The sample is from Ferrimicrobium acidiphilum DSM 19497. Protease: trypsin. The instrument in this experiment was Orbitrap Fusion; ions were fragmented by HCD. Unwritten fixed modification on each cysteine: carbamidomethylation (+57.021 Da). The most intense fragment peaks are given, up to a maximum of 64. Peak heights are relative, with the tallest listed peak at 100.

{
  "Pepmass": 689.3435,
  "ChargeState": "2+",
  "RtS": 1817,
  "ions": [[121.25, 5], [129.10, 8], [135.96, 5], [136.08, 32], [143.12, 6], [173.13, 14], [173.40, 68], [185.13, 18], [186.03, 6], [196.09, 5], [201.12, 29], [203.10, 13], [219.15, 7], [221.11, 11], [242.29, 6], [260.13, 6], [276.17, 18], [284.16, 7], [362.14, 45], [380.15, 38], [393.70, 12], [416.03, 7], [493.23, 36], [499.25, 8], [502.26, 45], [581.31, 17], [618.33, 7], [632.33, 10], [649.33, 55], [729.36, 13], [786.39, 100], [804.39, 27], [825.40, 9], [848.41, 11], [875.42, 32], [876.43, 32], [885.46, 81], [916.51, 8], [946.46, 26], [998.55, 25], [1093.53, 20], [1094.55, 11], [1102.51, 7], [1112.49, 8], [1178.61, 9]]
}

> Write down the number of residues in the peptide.
11 amino acid residues.

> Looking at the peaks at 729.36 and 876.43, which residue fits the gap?
A residue mass of 147.07, that of phenylalanine (F), matches the observed gap of 147.07.

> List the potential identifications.
1. DTYIVHFPETR	0.99

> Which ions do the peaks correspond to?
276.17	y2
502.26	y4
649.33	y5
786.39	y6
393.70	y6^2+
885.46	y7
998.55	y8
581.31	y9^2+
380.15	b3
493.23	b4
729.36	b6
876.43	b7
362.14	b3-H2O
136.08	Imm-Y

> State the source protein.
Phosphoenolpyruvate carboxykinase [GTP] (pckG, A0A0D8FW99), residues 190 to 200.

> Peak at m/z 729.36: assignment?
The m/z 729.36 peak is b6, meaning the first 6 residues (DTYIVH), charge 1+.

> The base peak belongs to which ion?
For m/z 786.39, the assignment is y6: the last 6 residues (HFPETR), charge 1+.

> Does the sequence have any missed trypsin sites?
No.